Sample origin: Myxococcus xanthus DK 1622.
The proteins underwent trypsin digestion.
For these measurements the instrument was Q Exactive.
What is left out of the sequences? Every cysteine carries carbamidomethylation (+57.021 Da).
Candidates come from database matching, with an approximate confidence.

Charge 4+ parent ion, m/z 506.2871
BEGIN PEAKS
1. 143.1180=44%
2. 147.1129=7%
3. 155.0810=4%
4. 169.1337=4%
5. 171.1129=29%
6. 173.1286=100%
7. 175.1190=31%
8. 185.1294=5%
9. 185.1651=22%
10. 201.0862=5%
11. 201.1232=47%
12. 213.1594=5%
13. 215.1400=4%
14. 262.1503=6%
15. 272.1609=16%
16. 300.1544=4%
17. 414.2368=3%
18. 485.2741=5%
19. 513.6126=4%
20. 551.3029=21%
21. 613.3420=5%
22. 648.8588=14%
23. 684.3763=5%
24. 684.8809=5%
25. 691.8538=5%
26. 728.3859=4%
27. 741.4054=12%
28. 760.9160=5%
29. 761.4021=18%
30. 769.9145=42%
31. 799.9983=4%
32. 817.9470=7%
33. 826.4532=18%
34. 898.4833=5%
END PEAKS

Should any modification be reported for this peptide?
None.

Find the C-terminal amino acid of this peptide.
Residue: arginine (R).

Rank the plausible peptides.
SIAVIGNAASVFRELYRR, 99%

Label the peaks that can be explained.
ion	m/z
internal-AV-CO	143.1180
internal-AV	171.1129
a_2	173.1286
y_1	175.1190
internal-IA	185.1294
internal-VI-CO	185.1651
b_2	201.1232
internal-VI	213.1594
b_3	272.1609
y_13^3+	513.6126
y_14^3+	551.3029
y_9^2+	613.3420
y_10^2+	648.8588
y_11^2+	684.3763
y_11^2+ isotope	684.8809
y_12^2+	741.4054
y_13-H2O^2+	760.9160
y_13-NH3^2+	761.4021
y_13^2+	769.9145
y_14-NH3^2+	817.9470
y_14^2+	826.4532

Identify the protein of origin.
Urocanate hydratase (hutU, Q1D4A7), residues 231 to 248.